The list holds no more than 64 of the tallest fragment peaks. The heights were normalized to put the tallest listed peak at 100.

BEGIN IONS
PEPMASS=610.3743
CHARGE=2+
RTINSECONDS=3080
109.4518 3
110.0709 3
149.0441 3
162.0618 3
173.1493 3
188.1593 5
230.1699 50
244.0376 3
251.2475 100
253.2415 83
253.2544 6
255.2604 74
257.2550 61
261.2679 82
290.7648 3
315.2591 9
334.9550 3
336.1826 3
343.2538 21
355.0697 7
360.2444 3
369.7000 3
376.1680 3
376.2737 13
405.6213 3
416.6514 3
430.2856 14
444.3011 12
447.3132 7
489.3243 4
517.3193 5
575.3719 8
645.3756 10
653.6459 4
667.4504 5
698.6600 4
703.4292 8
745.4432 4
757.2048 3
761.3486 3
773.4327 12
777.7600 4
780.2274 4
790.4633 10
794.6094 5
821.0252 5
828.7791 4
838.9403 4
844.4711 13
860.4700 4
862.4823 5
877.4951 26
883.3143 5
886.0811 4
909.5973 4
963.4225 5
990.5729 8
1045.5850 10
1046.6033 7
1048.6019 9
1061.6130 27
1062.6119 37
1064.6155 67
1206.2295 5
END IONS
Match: [+229.1629]-LSSQQAK[+229.1629]
Confidence: 99%
Mods: a TMT 6/10/11-plex tag on the N-terminus and a TMT 6/10/11-plex tag on K7
Chemical formula: C47[13C]8H96N12[15N]2O16
Calculated mass: 1218.7338 Da
Bond coverage: 6 of 6
Neutral mass: 1218.734 Da
Residues whose order the peaks leave open: none
Fragment matches: 230.17: intact tag; 315.26: a1; 343.25: b1; 376.27: y1; 430.29: b2; 447.31: y2; 489.32: a3; 517.32: b3; 575.37: y3; 645.38: b4; 703.43: y4; 745.44: a5; 773.43: b5; 790.46: y5; 844.47: b6; 860.47: y6-NH3; 877.50: y6

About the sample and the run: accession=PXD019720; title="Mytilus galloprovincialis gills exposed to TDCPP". Species sampled: Mytilus galloprovincialis. The sample: run type: fraction series; material: gills; mixed conditions: control, solvent control (acetone) and TDCPP 10 µg/L at 7 and 28 days; extract: high pH reversed-phase peptide fraction; fraction: fraction 6. The peptides result from digestion with trypsin. Run on LTQ Orbitrap Elite.